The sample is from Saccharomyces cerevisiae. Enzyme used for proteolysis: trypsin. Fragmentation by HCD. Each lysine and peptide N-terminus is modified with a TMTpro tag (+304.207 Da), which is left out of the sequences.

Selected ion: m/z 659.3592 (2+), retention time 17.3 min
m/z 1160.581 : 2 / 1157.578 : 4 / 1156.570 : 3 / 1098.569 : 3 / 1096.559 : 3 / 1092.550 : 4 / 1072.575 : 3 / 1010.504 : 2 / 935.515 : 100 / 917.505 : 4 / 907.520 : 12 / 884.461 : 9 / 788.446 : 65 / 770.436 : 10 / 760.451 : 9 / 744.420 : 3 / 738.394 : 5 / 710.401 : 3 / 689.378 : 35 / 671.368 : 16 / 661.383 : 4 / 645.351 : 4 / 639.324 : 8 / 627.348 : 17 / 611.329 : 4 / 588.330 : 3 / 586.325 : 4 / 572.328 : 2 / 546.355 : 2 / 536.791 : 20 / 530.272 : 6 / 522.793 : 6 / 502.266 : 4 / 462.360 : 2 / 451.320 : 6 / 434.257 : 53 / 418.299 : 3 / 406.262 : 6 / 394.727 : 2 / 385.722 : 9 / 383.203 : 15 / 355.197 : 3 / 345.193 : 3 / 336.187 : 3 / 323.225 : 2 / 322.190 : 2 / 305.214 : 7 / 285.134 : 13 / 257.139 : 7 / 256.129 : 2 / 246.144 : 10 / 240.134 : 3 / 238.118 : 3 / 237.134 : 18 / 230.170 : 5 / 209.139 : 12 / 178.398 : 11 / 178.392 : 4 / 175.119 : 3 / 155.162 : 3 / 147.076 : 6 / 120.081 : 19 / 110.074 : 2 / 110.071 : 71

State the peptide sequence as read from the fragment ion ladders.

For the precursor at m/z 659.3592 in charge state 2+, the neutral mass is 1316.704 Da.

y ladder, read from the C-terminal end, beginning with water plus a proton (19.018):
y1 147.076: +128.058 = Q
y2 246.144: +99.068 = V
y3 383.203: +137.059 = H
y4 530.272: +147.069 = F
y(n) 884.461: +354.189 = an open gap
Delta mass, final y ion to intact peptide (MH+): 433.25 = E with the terminal +304.21

From a start of one proton (1.007), the b ions read from the N-terminal end:
b1 434.257: +433.250 = E with the terminal +304.21
b3 588.330: +154.073 = a gap (could be G + P, in either order)
b4 689.378: +101.048 = T
b5 788.446: +99.068 = V
b6 935.515: +147.069 = F
b7 1072.575: +137.060 = H
MH+ - H2O - last b ion: 227.13 = a gap (could be A + R, or L/I + N, or Q + V, in either order)

So far the sequence reads E<gap 154.073>TVFHVQ, with masses in place of the unread parts.

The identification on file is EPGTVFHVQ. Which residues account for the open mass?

154.073 Da is PG, whose residues add up to 154.074.
The whole peptide comes to 1316.705 Da, against 1316.704 measured.

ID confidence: 99%
Annotation: 935.515 (b6), 110.071 (imm H), 788.446 (b5), 434.257 (b1), 689.378 (b4), 536.791 (b7^2), 120.081 (imm F), 237.134 (int(HV)), 671.368 (b4-18), 383.203 (y3), 285.134 (int(FH)), 907.520 (a6), 209.139 (int(HV-28)), 246.144 (y2), 770.436 (b5-18), 760.451 (a5), 884.461 (y8), 639.324 (int(PGTVFH)), 257.139 (int(FH-28)), 305.214 (whole tag), 406.262 (a1), 147.076 (y1), 530.272 (y4), 661.383 (a4), 586.325 (b8^2), 502.266 (int(PGTVF)), 917.505 (b6-18), 1072.575 (b7), 238.118 (int(PGT-18)), 355.197 (int(PGTV)), 588.330 (b3), 256.129 (int(PGT))